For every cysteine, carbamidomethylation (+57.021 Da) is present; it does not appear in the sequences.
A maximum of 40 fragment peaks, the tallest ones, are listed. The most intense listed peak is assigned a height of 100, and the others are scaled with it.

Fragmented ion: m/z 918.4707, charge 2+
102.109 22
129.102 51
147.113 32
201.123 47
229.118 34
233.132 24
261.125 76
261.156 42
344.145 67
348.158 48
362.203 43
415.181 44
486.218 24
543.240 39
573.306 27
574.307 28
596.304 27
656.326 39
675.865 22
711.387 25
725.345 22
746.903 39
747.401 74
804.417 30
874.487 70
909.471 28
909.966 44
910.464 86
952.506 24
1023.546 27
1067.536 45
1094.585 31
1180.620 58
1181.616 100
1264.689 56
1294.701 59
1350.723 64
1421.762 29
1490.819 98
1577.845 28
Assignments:
y1	147.113
y2	261.156
y3	362.203
y5	596.304
y6	725.345
y8	952.506
y9	1067.536
y10	1180.620
y12	1350.723
y12^2	675.865
y13	1421.762
y13^2	711.387
y14^2	746.903
y15^2	804.417
b2	229.118
b3	344.145
b4	415.181
b5	486.218
b6	543.240
b7	656.326
y1-18	129.102
a2	201.123
parent-18^2	909.471
parent-17^2	909.966
parent-17^2 iso1	910.464
Top hit: DLDAAGLLDKVEAYTNK (confident)
Share of listed intensity explained: 57%
Backbone bonds with an ion: 13 of 16
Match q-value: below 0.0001
From protein: Valine--tRNA ligase (valS, A0A412YI93)
Position in protein: 325-341
Taxon: Bacteroides intestinalis
Neutral mass: 1834.927 Da

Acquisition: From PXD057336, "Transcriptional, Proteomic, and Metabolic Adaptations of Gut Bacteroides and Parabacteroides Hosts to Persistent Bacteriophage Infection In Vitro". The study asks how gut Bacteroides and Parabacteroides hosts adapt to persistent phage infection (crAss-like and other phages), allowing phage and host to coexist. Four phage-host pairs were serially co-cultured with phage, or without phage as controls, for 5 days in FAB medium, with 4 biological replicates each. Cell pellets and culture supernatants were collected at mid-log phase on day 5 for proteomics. enzyme=trypsin. Spectra from Orbitrap Exploris 480, fragmentation method HCD.